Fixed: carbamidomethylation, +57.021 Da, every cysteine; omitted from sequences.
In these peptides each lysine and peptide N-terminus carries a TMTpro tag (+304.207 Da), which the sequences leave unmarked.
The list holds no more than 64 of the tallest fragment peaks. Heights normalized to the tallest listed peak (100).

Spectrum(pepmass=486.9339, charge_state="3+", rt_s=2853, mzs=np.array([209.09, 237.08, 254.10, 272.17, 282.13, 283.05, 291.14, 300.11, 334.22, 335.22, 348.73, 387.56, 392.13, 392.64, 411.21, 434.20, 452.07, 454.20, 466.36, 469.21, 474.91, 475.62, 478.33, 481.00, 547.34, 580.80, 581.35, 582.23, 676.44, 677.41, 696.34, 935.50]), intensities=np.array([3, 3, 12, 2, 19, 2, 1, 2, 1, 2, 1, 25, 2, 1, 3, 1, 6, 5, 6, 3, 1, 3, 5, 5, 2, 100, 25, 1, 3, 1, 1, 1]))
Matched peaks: 282.13 y5-H2O²⁺, 392.13 y7²⁺, 411.21 y3, 481.00 precursor-H2O³⁺, 547.34 b2, 581.35 y5, 582.23 y5 iso1, 676.44 b3, 677.41 b3 iso1, 696.34 y6, 935.50 b6
Peptide matches:
1. ELESDGIVHR, probability 0.99
Mods: only the fixed ones
Elemental formula: C56[13C]7H104N16[15N]2O21
Monoisotopic mass: 1457.7799 Da
Precursor mass error: -0.0 ppm
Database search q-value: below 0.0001
Taxon: Streptomyces formicae
Measured neutral mass: 1457.780 Da
Order not shown by the fragments: E1-L2, V8-R10

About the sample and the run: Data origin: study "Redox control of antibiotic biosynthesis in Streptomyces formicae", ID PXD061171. Origin (species): Streptomyces formicae. Digest: trypsin. Spectra were recorded on Orbitrap Eclipse using CID fragmentation. Expect fragment mass errors of up to 0.5 m/z.